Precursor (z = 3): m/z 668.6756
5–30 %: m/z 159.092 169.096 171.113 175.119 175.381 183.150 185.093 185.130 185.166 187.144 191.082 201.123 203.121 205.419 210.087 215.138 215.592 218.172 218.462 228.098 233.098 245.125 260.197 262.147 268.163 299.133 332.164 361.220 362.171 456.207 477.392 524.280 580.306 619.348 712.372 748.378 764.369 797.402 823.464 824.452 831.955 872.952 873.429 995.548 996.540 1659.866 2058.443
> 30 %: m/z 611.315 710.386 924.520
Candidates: {"GSTATMVFDVATIVSYVSR": 0.99}
Modified residues: none
Elemental formula: C88H142N22O29S
Precursor error: +0.8 ppm
Matched intensity: 53%
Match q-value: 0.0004
From protein: Fumarylacetoacetate hydrolase family protein (Rmet_0020, Q1LSH0)
Protein positions: 210-228
Precursor neutral mass: 2003.005 Da
Peak labels: 710.386 = y(6), 611.315 = y(5), 924.520 = y(8), 187.144 = TI-CO internal, 175.119 = y(1), 823.464 = y(7), 524.280 = y(4), 228.098 = b(3)-H2O, 995.548 = y(9), 362.171 = VFD internal, 361.220 = y(3), 171.113 = VA internal, 215.138 = TI internal, 245.125 = y(2)-NH3, 233.098 = TM internal, 262.147 = y(2), 299.133 = b(4)-H2O, 332.164 = TMV internal

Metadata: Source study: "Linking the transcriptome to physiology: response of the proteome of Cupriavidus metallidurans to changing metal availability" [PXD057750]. This one is from Cupriavidus metallidurans CH34. Proteolytic enzyme: trypsin. Tandem mass spectra were obtained on Orbitrap Exploris 480 by means of HCD fragmentation.